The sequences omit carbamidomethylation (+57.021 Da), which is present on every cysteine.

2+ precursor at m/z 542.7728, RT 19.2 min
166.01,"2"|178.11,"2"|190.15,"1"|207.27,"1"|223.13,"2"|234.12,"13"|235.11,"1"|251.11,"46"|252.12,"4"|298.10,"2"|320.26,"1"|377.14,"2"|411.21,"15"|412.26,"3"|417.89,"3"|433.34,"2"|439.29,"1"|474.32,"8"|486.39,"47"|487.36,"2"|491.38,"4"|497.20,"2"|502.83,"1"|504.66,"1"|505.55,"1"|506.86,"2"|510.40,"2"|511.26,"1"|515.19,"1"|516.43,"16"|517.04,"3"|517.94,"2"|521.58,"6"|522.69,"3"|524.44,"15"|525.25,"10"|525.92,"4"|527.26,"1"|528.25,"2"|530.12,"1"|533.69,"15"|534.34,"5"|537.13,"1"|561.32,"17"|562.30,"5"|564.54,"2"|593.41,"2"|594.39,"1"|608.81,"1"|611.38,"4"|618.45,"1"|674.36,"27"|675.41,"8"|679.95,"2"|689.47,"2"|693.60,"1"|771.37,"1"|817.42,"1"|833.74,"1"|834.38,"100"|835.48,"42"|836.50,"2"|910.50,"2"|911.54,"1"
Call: IHCISPAMR
ID confidence: 0.99
Alternatives: none found
Modifications: only the fixed ones | Molecular formula: C45H77N15O12S2 | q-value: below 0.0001 | Taxon: Eubacterium limosum | Order taken from the database: P6-M8
Ion assignments: b2-NH3 234.12, b2 251.11, b3 411.21, b3 isotope 412.26, y7^2 417.89, y4 474.32, y8^2 486.39, b4 524.44, p-H2O^2 533.69, y5 561.32, y5 isotope 562.30, b5-H2O 593.41, b5 611.38, y6 674.36, y6 isotope 675.41, y7 834.38, y7 isotope 835.48, b8 910.50, b8 isotope 911.54

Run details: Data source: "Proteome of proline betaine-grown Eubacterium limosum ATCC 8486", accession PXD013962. The sample was prepared from Eubacterium limosum. The enzyme used for digestion was trypsin. Instrument = Orbitrap Fusion. Fragment tolerance: 0.5 m/z.